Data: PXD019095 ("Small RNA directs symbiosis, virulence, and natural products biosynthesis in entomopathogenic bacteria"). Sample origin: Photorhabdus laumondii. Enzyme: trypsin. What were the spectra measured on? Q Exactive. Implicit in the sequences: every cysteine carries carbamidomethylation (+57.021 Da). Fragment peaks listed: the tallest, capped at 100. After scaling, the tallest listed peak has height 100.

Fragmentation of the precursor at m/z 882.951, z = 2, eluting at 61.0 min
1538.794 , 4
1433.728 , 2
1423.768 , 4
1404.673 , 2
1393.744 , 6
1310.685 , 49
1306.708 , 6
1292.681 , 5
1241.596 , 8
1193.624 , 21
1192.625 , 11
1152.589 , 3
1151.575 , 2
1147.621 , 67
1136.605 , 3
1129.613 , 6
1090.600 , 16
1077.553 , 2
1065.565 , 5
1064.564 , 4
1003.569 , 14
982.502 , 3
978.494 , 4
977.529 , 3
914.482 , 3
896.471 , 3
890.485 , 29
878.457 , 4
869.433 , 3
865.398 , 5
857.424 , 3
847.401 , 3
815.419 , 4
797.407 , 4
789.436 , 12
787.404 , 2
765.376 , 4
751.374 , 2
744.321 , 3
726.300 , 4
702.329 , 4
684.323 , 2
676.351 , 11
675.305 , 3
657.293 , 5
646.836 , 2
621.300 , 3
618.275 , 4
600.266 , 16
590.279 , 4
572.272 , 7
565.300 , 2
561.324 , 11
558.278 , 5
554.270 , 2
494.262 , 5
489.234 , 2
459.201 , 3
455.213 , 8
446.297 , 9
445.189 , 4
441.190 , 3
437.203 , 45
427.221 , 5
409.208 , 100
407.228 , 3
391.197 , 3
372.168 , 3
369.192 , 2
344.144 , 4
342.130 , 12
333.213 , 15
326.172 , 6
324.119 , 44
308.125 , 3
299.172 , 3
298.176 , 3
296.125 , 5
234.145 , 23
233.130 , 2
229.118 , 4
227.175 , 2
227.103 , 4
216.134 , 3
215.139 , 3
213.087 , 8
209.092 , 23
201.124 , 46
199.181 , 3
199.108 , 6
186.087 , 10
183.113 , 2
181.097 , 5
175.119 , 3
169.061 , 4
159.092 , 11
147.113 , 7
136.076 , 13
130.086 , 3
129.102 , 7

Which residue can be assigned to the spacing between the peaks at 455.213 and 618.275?
They sit 163.062 apart, and that matches tyrosine (Y) (residue mass 163.063).

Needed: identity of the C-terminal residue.
K, that is, lysine.

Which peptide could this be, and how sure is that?
  EPDIYGSLTLDDIVSK (prob. 99%)

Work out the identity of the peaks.
m/z 129.102: y1-H2O
m/z 130.086: y1-NH3
m/z 136.076: immonium Y
m/z 147.113: y1
m/z 183.113: internal SL-H2O
m/z 199.108: a2
m/z 201.124: internal SL
m/z 209.092: b2-H2O
m/z 213.087: internal PD
m/z 215.139: internal LT
m/z 216.134: y2-H2O
m/z 227.103: b2
m/z 229.118: internal DI
m/z 234.145: y2
m/z 308.125: internal YGS
m/z 324.119: b3-H2O
m/z 326.172: internal PDI
m/z 333.213: y3
m/z 342.130: b3
m/z 344.144: internal LDD
m/z 427.221: a4
m/z 437.203: b4-H2O
m/z 445.189: internal TLDD
m/z 446.297: y4
m/z 455.213: b4
m/z 489.234: internal PDIY
m/z 561.324: y5
m/z 590.279: a5
m/z 600.266: b5-H2O
m/z 618.275: b5
m/z 646.836: y12-H2O 2+
m/z 657.293: b6-H2O
m/z 675.305: b6
m/z 676.351: y6
m/z 744.321: b7-H2O
m/z 789.436: y7
m/z 890.485: y8
m/z 1003.569: y9
m/z 1090.600: y10
m/z 1129.613: y11-H2O
m/z 1147.621: y11
m/z 1292.681: y12-H2O
m/z 1310.685: y12
m/z 1423.768: y13
m/z 1538.794: y14

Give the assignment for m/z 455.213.
The ion at m/z 455.213 is b4, corresponding to the first 4 residues (EPDI), charge 1+.

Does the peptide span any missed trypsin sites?
No, none.